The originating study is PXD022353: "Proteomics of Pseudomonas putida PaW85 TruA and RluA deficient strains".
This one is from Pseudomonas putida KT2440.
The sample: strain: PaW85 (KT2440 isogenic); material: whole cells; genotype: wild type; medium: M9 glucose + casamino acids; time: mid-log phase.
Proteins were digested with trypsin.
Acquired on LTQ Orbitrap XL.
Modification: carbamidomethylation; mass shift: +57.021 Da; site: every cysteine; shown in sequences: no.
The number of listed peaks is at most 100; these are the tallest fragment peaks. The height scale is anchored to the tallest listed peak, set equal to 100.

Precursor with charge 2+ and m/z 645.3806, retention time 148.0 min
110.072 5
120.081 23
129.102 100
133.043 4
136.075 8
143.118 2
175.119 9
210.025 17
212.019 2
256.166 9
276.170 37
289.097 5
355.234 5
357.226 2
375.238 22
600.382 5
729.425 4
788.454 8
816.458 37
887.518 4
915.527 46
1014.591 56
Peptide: FKVVSEALGALR, 99%
Mods: none
Mass error: -2.8 ppm
Cleavages seen: 6 of 11
Protein: Aspartate--tRNA(Asp/Asn) ligase (aspS, Q88NJ4)
Protein positions: 402-413
Taxon: Pseudomonas putida
Observed mass: 1288.747 Da
Labelled peaks: 175.119 -> y(1), 600.382 -> y(6), 729.425 -> y(7), 816.458 -> y(8), 915.527 -> y(9), 1014.591 -> y(10), 276.170 -> b(2), 375.238 -> b(3), 357.226 -> b(3)-H2O, 355.234 -> internal LGAL, 120.081 -> immonium F